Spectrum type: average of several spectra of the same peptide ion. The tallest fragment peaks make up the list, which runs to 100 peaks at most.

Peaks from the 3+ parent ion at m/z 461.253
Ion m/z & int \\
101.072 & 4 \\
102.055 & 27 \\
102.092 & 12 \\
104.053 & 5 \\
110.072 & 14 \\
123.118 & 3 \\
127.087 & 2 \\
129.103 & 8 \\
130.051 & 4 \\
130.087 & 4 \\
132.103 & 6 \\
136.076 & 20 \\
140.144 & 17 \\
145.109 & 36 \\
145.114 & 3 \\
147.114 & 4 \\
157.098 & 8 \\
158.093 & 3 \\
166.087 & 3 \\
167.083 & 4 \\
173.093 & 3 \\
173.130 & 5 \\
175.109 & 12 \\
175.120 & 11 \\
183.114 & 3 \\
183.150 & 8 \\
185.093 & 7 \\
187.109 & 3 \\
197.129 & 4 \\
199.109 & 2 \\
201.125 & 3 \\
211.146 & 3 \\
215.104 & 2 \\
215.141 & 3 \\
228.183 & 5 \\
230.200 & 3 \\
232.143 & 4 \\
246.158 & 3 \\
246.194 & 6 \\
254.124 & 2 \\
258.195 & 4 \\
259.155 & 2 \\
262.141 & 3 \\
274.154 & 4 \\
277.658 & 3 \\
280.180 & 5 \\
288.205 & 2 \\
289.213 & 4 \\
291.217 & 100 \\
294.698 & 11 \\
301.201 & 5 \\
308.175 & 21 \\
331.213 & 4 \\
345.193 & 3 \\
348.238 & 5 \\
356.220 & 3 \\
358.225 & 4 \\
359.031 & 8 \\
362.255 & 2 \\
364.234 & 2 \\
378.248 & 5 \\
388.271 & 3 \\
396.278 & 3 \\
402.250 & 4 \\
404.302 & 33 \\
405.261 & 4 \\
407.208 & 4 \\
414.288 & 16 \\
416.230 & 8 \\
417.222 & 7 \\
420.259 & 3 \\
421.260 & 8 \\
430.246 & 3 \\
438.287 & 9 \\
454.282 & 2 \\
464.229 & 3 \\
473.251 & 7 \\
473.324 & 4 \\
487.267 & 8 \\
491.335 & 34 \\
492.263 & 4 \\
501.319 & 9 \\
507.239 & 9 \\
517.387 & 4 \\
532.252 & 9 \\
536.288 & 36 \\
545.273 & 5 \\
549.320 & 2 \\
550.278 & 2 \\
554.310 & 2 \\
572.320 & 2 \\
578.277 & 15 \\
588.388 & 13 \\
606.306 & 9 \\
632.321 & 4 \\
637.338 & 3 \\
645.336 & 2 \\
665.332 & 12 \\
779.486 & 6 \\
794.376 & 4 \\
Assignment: (+144.10)-YIDEEPSLK(+144.10)
Posterior probability: 0.99
Formula: C57[13C]6H100N12[15N]2O20 | Calculated mass: 1380.7380 Da | Bonds covered: 8 of 8
Identified fragments: immonium E at 102.055; immonium Y at 136.076; whole tag at 145.109; a1 at 280.180; y1 at 291.217; y4^2+ at 294.698; b1 at 308.175; y2 at 404.302; b2 at 421.260; y3-18 at 473.324; y3 at 491.335; b3 at 536.288; y4 at 588.388; a4 at 637.338; b4 at 665.332; b5 at 794.376

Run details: Sample source (organism): Plasmodium falciparum. MS/MS fragmentation: HCD.